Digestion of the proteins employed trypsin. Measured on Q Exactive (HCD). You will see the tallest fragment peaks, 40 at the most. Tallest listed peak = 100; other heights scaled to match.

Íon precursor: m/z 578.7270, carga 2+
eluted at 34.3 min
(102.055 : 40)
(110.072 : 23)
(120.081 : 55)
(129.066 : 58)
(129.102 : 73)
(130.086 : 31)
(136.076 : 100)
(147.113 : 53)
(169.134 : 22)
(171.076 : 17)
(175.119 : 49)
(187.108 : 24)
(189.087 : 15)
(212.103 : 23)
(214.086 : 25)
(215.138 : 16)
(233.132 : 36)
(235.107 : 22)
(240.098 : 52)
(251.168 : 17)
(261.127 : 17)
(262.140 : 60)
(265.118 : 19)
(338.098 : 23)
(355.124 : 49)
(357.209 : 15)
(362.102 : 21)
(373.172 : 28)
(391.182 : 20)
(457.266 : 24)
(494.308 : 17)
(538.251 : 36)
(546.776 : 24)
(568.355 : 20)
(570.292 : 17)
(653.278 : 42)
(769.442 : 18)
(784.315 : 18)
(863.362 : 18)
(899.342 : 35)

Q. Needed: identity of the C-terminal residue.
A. Lysine [K].

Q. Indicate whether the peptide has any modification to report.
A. No reportable modification.

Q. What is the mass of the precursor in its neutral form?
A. (m/z − 1.00728) × 2 = 1155.439 Da.

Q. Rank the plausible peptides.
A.
1. EQDMDFEDK (confidence 99%)

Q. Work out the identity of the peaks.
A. a1 (102.055) | F immonium (120.081) | y1-H2O (129.102) | y1-NH3 (130.086) | y1 (147.113) | b2-H2O (240.098) | y2 (262.140) | b3-H2O (355.124) | internal DMD (362.102) | y3-H2O (373.172) | y3 (391.182) | y4 (538.251) | y5 (653.278) | y6 (784.315) | y7 (899.342)